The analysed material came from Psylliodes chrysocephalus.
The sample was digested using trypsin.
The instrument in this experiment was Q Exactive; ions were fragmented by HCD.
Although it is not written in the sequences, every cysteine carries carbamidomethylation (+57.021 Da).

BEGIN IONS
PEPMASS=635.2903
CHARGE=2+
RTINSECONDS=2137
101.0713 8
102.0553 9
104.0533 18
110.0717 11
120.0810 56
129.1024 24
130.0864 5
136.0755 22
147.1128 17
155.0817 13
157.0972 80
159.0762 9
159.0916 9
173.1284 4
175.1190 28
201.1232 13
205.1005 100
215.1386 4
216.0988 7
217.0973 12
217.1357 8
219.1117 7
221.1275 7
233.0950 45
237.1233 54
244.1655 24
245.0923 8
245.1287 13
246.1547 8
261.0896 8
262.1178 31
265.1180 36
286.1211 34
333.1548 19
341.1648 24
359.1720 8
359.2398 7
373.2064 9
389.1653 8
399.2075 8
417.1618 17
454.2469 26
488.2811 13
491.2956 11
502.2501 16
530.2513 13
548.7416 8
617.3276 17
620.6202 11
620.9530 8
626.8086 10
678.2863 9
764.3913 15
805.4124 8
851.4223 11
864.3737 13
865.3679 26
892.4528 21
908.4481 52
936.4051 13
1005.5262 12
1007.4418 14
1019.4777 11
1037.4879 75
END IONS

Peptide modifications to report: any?
No modification to report.

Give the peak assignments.
y1 +R 175.1190
y2 +A 246.1547
y3 +I 359.2398
y4 +E 488.2811
y5 +E 617.3276
y6 +F 764.3913
y7 +S 851.4223
y8 +G 908.4481
y9 +E 1037.4879
b2 +TM 233.0950
y9-H2O 1019.4777
a2 205.1005
imm(E) 102.0553
imm(M) 104.0533
imm(F) 120.0810

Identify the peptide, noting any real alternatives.
#1 TMEGSFEEIAR, confident